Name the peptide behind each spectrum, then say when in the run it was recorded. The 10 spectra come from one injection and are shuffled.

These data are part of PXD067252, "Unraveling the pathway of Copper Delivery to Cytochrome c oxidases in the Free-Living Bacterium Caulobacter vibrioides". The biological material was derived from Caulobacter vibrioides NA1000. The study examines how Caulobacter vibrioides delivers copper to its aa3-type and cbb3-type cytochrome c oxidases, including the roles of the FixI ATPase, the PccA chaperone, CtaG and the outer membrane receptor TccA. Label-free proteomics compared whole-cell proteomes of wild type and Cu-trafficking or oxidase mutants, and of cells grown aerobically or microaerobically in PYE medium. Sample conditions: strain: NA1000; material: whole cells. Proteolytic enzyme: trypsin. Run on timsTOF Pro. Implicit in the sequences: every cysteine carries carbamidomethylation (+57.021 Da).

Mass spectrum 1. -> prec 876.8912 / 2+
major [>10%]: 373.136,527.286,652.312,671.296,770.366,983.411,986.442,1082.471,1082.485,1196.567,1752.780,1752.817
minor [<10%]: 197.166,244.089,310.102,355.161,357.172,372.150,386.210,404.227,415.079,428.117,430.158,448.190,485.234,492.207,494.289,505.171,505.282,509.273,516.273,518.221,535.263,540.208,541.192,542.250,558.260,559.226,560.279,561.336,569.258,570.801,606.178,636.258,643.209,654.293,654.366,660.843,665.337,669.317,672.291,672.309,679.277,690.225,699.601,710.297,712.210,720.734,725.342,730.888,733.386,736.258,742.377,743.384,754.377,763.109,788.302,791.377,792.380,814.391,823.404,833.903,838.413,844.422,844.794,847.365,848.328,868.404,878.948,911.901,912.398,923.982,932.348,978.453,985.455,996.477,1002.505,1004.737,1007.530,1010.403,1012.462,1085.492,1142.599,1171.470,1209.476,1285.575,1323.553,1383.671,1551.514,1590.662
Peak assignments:
1752.780,parent
983.411,y8
770.366,b8
671.296,b7
652.312,y5
1082.485,y9
986.442,b10
373.136,b4
540.208,b6-H2O
244.089,b3
541.192,b6-NH3
404.227,y3
742.377,a8
492.207,y8++
430.158,b5
505.282,y4
Peptide call: GEGEGQIVSEDM(+15.99)TWAK [99%]
RT (min): 29.8

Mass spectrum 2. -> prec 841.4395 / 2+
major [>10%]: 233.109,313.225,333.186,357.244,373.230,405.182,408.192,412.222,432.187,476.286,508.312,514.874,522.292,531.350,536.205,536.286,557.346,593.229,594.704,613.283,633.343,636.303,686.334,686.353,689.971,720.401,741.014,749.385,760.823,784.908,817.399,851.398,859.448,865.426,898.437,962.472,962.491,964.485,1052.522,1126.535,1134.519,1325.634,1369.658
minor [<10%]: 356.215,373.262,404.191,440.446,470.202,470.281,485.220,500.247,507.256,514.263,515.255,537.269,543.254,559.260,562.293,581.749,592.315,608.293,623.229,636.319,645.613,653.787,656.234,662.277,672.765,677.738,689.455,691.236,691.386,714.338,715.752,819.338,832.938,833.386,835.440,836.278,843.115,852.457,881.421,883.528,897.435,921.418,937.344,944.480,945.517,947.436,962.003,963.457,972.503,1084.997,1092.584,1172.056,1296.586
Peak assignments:
962.472,y10
1369.658,y13
720.401,b6
536.286,internal KPFY
749.385,y14++
865.426,y9
408.192,internal PFY
405.182,internal TTAM
557.346,b5
333.186,y3
784.908,y15++
313.225,b3
832.938,parent-NH3++
945.517,b9
636.319,y6
944.480,y10-H2O
Peptide call: LAKPFYPGATTAMGTR [99%]
RT (min): 30.2

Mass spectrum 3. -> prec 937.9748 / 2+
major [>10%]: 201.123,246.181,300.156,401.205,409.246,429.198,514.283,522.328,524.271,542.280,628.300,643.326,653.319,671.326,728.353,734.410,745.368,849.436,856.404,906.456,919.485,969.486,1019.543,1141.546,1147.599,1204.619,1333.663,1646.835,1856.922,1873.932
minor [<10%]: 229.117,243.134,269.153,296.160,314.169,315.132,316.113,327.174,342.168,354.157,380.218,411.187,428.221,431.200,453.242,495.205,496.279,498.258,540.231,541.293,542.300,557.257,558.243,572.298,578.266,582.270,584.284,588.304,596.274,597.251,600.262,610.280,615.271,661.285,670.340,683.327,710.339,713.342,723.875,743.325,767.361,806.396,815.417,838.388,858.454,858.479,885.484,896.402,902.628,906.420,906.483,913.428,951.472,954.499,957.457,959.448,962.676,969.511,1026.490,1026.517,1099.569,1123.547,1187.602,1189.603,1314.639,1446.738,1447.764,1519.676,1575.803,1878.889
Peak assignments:
906.456,y8
734.410,y6
542.280,b5
1019.543,y9
429.198,b4
1204.619,y11
969.486,b9
671.326,b6
856.404,b8
1333.663,y12
409.246,y3
849.436,y7
300.156,b3
643.326,a6
514.283,a5
1646.835,y15
246.181,y2
401.205,a4
1147.599,y10
653.319,b6-H2O
1141.546,b11
201.123,a2
728.353,b7
522.328,y4
524.271,b5-H2O
1575.803,y14
951.472,b9-H2O
229.117,b2
1187.602,y11-NH3
1026.517,b10
411.187,b4-H2O
1446.738,y13
838.388,b8-H2O
710.339,b7-H2O
315.132,internal EGQ
243.134,internal EL
723.875,y13++
588.304,internal PDLYV
296.160,internal LAE-H2O
314.169,internal LAE
Peptide call: DLAELEGQLGDPDLYVK [99%]
RT (min): 43.2

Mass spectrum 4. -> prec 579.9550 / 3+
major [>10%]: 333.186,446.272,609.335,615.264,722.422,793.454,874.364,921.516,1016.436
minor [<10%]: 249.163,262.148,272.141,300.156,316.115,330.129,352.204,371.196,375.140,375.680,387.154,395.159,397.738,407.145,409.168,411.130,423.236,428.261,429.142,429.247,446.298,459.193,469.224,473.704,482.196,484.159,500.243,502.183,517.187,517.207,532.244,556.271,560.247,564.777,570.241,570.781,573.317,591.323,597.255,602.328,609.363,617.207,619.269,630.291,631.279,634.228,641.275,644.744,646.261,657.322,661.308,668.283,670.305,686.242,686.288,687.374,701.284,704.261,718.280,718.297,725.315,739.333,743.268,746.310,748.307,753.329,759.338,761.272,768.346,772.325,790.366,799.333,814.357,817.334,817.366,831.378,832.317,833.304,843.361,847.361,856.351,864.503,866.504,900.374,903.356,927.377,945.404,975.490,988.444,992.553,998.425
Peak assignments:
609.335,y5
446.272,y4
722.422,y6
333.186,y3
793.454,y7
874.364,b9
615.264,b6
921.516,y9
1016.436,b11
945.404,b10
387.154,internal GEAE
746.310,b7
597.255,b6-H2O
927.377,b10-H2O
817.334,b8
992.553,y10
799.333,b8-H2O
864.503,y8
500.243,b5
429.247,y4-NH3
300.156,b3
998.425,b11-H2O
316.115,internal AED
591.323,y5-H2O
856.351,b9-H2O
371.196,b4
428.261,y4-H2O
262.148,y2
988.444,a11
330.129,internal EAE
Peptide call: IGEAEDMAGAAIYLASR [99%]
RT (min): 40.6

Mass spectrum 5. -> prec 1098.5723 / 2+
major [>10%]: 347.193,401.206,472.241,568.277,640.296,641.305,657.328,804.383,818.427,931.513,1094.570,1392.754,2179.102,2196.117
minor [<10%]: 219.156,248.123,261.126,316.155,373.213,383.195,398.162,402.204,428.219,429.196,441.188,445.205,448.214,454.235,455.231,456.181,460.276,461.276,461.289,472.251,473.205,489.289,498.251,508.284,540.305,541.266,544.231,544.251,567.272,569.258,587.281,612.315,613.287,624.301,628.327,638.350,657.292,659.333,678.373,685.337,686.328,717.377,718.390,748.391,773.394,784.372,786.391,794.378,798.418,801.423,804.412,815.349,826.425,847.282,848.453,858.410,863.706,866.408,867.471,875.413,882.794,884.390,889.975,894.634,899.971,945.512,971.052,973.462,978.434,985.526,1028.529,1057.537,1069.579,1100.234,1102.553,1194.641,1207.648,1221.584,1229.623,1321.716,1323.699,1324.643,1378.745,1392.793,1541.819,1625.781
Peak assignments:
2196.117,parent
347.193,y3
657.328,b7
1094.570,y9
931.513,y8
818.427,y7
568.277,b6-H2O
804.383,b8
1392.754,y12
472.241,b5
640.296,b7-NH3
401.206,b4
454.235,b5-H2O
858.410,b9-NH3
875.413,b9
717.377,y6
460.276,y4
569.258,b6-NH3
1102.553,b11
1321.716,y11
786.391,b8-H2O
383.195,b4-H2O
1207.648,y10
Peptide call: ASELANAFANLYLTEQLEAK [90%]
RT (min): 45.7

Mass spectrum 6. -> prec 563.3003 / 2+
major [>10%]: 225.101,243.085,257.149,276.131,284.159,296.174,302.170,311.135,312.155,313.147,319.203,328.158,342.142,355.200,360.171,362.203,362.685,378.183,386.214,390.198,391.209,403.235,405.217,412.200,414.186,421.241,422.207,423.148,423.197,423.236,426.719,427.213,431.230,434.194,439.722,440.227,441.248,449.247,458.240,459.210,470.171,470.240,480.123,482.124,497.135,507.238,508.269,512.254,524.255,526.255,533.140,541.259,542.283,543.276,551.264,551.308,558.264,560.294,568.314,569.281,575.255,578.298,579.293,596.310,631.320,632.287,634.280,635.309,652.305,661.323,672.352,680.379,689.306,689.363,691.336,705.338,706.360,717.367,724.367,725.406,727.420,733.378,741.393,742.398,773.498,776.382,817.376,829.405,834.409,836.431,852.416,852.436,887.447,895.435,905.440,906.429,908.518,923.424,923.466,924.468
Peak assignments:
724.367,b6
596.310,b5
578.298,b5-H2O
905.440,b8-H2O
924.468,b8 isotope
923.466,b8
834.409,b7-H2O
284.159,b3-H2O
431.230,b4-H2O
568.314,a5
852.416,b7
706.360,b6-H2O
906.429,b8-NH3
449.247,b4
302.170,b3
Peptide call: SLTFFQQALA [99%]
RT (min): 45.7

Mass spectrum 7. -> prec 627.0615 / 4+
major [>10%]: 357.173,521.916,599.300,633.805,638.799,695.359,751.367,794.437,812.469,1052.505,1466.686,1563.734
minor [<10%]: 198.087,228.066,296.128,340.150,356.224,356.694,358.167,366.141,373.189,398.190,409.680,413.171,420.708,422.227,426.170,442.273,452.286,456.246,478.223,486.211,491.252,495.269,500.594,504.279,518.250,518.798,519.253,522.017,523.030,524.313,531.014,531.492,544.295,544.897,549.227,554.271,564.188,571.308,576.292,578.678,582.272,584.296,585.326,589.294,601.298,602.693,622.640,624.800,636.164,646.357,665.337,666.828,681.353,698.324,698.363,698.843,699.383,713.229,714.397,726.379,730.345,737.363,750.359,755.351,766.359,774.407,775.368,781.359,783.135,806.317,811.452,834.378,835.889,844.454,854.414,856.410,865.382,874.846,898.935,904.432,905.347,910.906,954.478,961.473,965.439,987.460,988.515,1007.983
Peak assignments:
1563.734,y14
521.916,y14+++
1052.505,y9
1466.686,y13
695.359,b6-NH3
794.437,b7-NH3
357.173,b3
599.300,b5
633.805,y11++
624.800,y11-H2O++
356.694,y5++
544.295,y10-CH4SO++
571.308,a5
340.150,b3-NH3
576.292,y10++
518.250,y9-NH3++
582.272,b5-NH3
698.324,y12++
811.452,b7
478.223,y8++
Peptide call: IENLEIVMPAEDVPGGERPM(+15.99)HR [99%]
RT (min): 36.3

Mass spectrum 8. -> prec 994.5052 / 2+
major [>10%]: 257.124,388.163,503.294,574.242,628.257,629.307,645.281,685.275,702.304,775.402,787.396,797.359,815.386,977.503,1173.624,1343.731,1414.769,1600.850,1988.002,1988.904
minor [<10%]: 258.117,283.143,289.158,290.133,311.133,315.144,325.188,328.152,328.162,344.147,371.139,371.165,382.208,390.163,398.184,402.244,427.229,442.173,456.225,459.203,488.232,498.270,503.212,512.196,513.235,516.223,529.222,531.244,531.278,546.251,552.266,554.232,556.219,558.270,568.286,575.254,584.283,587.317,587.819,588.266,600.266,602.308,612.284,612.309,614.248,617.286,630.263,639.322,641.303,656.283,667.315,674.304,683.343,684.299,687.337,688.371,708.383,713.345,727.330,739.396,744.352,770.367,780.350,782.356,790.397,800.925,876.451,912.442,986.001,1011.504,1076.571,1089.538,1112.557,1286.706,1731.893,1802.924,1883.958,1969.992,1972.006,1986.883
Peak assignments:
1173.624,y11
815.386,b8
1988.002,parent
645.281,b6
702.304,b7
388.163,b4
1343.731,y13
787.396,a8
977.503,y9
1600.850,y15
685.275,b7-NH3
574.242,b5
257.124,b3
1414.769,y14
775.402,y7
503.294,y4
628.257,b6-NH3
617.286,a6
688.371,y6
876.451,y8
1286.706,y12
674.304,a7
1011.504,b10
546.251,a5
800.925,y15++
1731.893,y16
1802.924,y17
986.001,parent-NH3++
315.144,internal WAG
289.158,y2
371.139,b4-NH3
1112.557,b11
1076.571,y10
587.819,y11++ isotope
684.299,b7-H2O
402.244,y3
290.133,internal TTS
587.317,y11++
912.442,b9
Peptide call: NAAMWAGLPVTTSGQTINR [99%]
RT (min): 39.1

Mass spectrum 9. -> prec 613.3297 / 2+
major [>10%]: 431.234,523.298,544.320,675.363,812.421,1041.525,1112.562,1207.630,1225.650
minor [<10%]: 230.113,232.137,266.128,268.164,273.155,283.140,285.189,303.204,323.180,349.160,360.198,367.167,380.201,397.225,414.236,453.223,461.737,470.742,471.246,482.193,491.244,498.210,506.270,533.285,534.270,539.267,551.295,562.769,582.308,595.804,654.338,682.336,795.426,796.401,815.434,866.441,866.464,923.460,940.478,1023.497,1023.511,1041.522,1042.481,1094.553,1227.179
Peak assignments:
1225.650,parent
812.421,y7
675.363,y6
1041.525,y9
544.320,y5
1112.562,y10
431.234,y4
523.298,a5
940.478,y8
682.336,b6
551.295,b5
923.460,y8-NH3
1023.511,y9-H2O
1094.553,y10-H2O
230.113,internal TQ
360.198,y3
470.742,y8++
795.426,b7
654.338,a6
232.137,y2
268.164,b3-H2O
498.210,internal TQHM
866.464,b8
414.236,b4
534.270,b5-NH3
533.285,b5-H2O
Peptide call: LATQHMIAQGR [99%]
RT (min): 19.2

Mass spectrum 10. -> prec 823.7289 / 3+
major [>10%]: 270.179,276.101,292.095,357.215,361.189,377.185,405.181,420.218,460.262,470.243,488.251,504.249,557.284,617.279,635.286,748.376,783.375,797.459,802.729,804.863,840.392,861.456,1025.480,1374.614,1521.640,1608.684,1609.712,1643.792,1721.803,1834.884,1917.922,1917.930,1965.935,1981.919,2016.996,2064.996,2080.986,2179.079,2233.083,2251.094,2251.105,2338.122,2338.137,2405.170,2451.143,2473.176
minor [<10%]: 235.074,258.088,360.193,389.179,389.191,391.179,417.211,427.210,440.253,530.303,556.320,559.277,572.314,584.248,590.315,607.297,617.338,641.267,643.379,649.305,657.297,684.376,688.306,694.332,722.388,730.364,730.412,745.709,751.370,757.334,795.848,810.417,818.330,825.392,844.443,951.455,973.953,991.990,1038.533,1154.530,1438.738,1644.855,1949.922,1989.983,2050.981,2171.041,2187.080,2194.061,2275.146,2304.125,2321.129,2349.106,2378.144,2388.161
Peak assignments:
2064.996,y19
1721.803,y16
804.863,y15++
1965.935,y18
1834.884,y17
840.392,y8
748.376,b7
504.249,b5
1025.480,y10
405.181,b4
783.375,y7
377.185,a4
861.456,b8
292.095,b3
635.286,b6
357.215,internal SGLV
1374.614,y13
420.218,y4
270.179,internal GLV
617.279,b6-H2O
797.459,b8-CH4SO
557.284,y5
235.074,b2
795.848,y15-H2O++
2304.125,y22-H2O
730.364,b7-H2O
745.709,y21+++
440.253,b5-CH4SO
684.376,b7-CH4SO
607.297,a6
641.267,internal PHGYEG
584.248,internal PHGYE
751.370,b14++
1154.530,y11
Peptide call: M(+15.99)SGLVMLLPHGYEGQGPEHSSAR [90%]; else MSGLVM(+15.99)LLPHGYEGQGPEHSSAR [10%]
RT (min): 36.0